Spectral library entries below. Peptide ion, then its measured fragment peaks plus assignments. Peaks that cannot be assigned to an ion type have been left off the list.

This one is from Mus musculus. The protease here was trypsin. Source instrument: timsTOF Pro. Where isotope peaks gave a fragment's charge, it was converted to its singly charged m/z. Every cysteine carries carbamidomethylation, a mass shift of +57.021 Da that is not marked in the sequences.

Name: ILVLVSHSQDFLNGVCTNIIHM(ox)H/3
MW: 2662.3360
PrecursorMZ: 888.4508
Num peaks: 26
326.242 6 b3
376.174 3 y3-64
439.328 4 b4
440.171 6 y3
538.394 2 b5
553.255 7 y4
780.377 7 y6
977.460 5 y8-64
1041.457 23 y8
1092.602 11 b10
1140.530 4 y9
1197.544 7 y10
1211.677 3 a11
1239.670 12 b11
1311.590 9 y11
1352.749 5 b12
1424.670 3 y12
1466.792 4 b13
1523.817 25 b14
1622.890 3 b15
2038.911 4 y17
2125.947 8 y18
2225.012 5 y19
2338.105 7 y20
2437.169 8 y21
2663.338 100 p
How sure: high

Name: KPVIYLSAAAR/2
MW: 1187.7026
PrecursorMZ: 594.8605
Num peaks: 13
308.195 3 b3-17
310.210 3 int(PVI)
325.222 4 b3
438.306 6 b4
475.261 11 y5
588.346 15 y6
601.369 3 b5
714.450 2 b6
751.408 40 y7
864.492 39 y8
963.561 13 y9
1060.616 35 y10
1188.708 100 p
How sure: very high

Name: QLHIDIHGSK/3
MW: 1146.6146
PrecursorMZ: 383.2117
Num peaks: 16
291.168 17 y3
361.195 16 b3-18
362.179 46 b3-17
366.176 51 int(HID)
385.212 12 y7^2
420.719 10 b7-17^2
428.222 24 y4
475.267 12 b4-17
479.261 37 int(LHID)
541.310 9 y5
589.310 31 b5-18
590.294 100 b5-17
639.305 7 y6-17
656.333 41 y6
702.392 12 b6-18
906.478 21 y8
How sure: very high